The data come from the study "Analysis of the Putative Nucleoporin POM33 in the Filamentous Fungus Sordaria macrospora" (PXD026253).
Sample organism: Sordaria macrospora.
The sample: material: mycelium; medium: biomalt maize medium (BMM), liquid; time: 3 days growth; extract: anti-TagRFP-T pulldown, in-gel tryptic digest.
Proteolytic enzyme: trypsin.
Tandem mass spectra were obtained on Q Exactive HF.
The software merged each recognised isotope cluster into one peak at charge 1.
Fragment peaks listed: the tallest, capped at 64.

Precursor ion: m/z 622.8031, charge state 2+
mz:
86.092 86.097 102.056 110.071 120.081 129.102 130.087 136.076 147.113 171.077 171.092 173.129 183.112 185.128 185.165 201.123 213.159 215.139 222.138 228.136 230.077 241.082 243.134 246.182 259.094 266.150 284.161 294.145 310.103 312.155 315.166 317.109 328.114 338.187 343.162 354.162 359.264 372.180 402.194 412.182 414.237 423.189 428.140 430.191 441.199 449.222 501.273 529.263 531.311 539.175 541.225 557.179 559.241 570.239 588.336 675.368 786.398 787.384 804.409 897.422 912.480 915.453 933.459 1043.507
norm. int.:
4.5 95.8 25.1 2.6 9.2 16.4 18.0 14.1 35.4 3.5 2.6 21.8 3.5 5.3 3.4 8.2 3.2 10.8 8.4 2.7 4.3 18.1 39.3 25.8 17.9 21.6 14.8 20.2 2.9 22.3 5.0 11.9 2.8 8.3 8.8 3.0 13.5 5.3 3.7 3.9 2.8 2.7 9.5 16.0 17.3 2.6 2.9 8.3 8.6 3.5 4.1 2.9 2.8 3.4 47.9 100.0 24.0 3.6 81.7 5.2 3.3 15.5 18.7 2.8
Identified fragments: -
Candidates, best first: unknown